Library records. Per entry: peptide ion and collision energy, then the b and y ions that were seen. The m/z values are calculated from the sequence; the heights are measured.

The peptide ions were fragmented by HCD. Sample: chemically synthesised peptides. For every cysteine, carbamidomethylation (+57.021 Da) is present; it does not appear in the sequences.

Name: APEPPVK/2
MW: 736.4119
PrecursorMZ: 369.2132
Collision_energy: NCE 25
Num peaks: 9
147.113 6 y1
169.097 8 b2
298.140 3 b3
333.695 100 y6²⁺
343.234 4 y3
440.287 45 y4
569.329 14 y5
591.314 1 b6
666.382 15 y6

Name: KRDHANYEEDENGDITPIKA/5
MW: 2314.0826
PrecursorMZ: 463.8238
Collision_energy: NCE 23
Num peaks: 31
214.647 27 y4²⁺
218.150 28 y2
265.171 6 y5²⁺
304.667 1 b5²⁺
331.234 5 y3
338.830 8 b8³⁺
361.688 5 b6²⁺
381.844 6 b9³⁺
400.230 1 b3
420.186 9 b10³⁺
428.287 100 y4
443.220 20 b7²⁺
463.201 4 b11³⁺
464.759 3 y9²⁺
501.215 5 b12³⁺
507.741 39 b8²⁺
520.222 5 b13³⁺
529.334 19 y5
558.564 12 b14³⁺
572.263 28 b9²⁺
629.776 52 b10²⁺
629.942 2 b16³⁺
642.419 4 y6
694.297 19 b11²⁺
751.319 2 b12²⁺
757.445 2 y7
779.829 2 b13²⁺
814.467 3 y8
837.343 49 b14²⁺
893.885 2 b15²⁺
928.510 2 y9

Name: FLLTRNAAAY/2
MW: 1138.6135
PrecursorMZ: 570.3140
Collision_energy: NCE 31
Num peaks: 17
182.081 100 y1
253.118 48 y2
261.160 47 b2
324.155 1 y3
373.221 2 b6²⁺
374.244 2 b3
408.740 11 b7²⁺
444.259 4 b8²⁺
631.393 3 b5
665.337 5 y6
745.436 3 b6
766.384 22 y7
816.473 10 b7
879.468 59 y8
887.510 37 b8
958.547 29 b9
992.552 6 y9

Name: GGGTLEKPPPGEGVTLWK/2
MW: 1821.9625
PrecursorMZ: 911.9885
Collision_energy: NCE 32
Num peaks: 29
147.113 10 y1
273.119 15 b4
333.192 23 y2
386.203 10 b5
446.276 5 y3
493.769 1 y9²⁺
515.246 15 b6
542.295 4 y10²⁺
547.324 8 y4
589.296 3 b13²⁺
590.822 8 y11²⁺
643.341 7 b7
646.392 2 y5
654.869 4 y12²⁺
689.354 3 b15²⁺
703.414 6 y6
740.394 10 b8
837.446 1 b9
889.478 4 y8
986.531 20 y9
1083.583 32 y10
1120.563 2 b12
1177.585 4 b13
1180.636 100 y11
1276.653 2 b14
1308.731 8 y12
1377.701 2 b15
1437.774 3 y13
1490.785 7 b16

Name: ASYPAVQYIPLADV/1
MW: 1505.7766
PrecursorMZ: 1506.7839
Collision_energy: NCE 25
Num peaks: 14
490.230 3 b5
514.287 81 y5
589.298 19 b6
627.371 22 y6
717.357 21 b7
790.435 5 y7
880.420 61 b8
918.493 13 y8
993.504 100 b9
1090.557 7 b10
1185.651 23 y11
1203.641 10 b11
1274.678 12 b12
1348.715 5 y12

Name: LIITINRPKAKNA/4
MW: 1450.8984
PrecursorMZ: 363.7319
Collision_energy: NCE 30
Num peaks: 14
204.098 11 y2
227.175 14 b2
332.193 6 y3
371.556 2 y10³⁺
403.230 4 y4
409.251 2 y11³⁺
449.764 17 y8²⁺
506.307 35 y9²⁺
556.830 100 y10²⁺
613.372 14 y11²⁺
628.378 4 y6
784.479 1 y7
898.522 8 y8
1011.606 2 y9

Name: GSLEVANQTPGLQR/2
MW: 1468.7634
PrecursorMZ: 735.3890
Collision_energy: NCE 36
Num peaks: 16
145.061 1 b2
175.119 19 y1
258.145 9 b3
303.178 7 y2
387.187 19 b4
416.262 2 y3
473.283 6 y4
486.256 4 b5
557.293 2 b6
570.336 96 y5
671.383 42 y6
799.442 23 y7
913.485 56 y8
984.522 100 y9
1083.591 38 y10
1212.633 13 y11

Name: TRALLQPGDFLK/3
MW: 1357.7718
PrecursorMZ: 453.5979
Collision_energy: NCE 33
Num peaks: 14
147.113 10 y1
221.642 2 b4²⁺
258.156 5 b2
260.197 7 y2
278.184 5 b5²⁺
329.193 12 b3
338.687 23 y6²⁺
407.265 13 y3
442.277 100 b4
522.292 4 y4
555.361 87 b5
579.314 18 y5
676.366 88 y6
683.420 16 b6